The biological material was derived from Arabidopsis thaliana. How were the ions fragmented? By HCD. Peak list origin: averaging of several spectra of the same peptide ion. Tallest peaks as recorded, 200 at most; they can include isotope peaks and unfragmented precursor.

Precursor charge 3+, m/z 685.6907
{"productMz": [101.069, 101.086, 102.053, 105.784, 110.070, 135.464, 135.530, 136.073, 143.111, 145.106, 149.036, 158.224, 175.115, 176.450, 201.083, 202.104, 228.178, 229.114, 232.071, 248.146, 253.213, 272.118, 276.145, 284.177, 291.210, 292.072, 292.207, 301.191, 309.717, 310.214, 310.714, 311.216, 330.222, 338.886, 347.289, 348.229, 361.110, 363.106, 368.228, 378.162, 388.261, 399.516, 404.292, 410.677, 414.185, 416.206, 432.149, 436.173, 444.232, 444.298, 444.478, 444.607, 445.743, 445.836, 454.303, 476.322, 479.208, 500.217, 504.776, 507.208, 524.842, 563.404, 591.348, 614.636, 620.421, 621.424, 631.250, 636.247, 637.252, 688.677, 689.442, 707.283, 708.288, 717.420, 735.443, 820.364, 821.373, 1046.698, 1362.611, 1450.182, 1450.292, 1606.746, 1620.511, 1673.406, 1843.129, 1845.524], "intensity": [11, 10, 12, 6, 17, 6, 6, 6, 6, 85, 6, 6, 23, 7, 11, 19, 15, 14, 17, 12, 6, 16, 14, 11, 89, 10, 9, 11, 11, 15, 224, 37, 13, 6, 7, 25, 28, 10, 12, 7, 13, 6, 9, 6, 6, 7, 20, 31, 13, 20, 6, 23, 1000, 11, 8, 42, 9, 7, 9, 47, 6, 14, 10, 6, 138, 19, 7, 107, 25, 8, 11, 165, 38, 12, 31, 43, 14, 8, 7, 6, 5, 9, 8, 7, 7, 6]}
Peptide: (itraq4)-MC(cam)AEAIVEGSQN(deam)GK(itraq4)K(itraq4) [99%]
Chemical formula: C77[13C]9H147N22[15N]3O28S2 | Calculated monoisotopic mass: 2054.0502 Da | Share of listed intensity explained: 43% | Cleavages seen: 10 of 14 | From protein: Geranylgeranyl diphosphate reductase, chloroplastic (CHLP, Q9CA67) | Protein positions: 355-369 | Species: Arabidopsis thaliana | Residues the ladder does not order: V7-Q11
Interpreted peaks:
y1 291.210
y2 563.404
y3 620.421
y3^2 310.714
y4 735.443
y4^2 368.228
b1 276.145
b2 436.173
b3 507.208
b4 636.247
b5 707.283
b6 820.364
a1 248.146
a3 479.208
internal AEA 272.118
internal C(cam)AE 361.110
internal C(cam)AEA 432.149
imm Q 101.069
imm E 102.053
intact tag 145.106
y3^2 iso1 311.216
y3 iso1 621.424
b4 iso1 637.252
b5 iso1 708.288
b6 iso1 821.373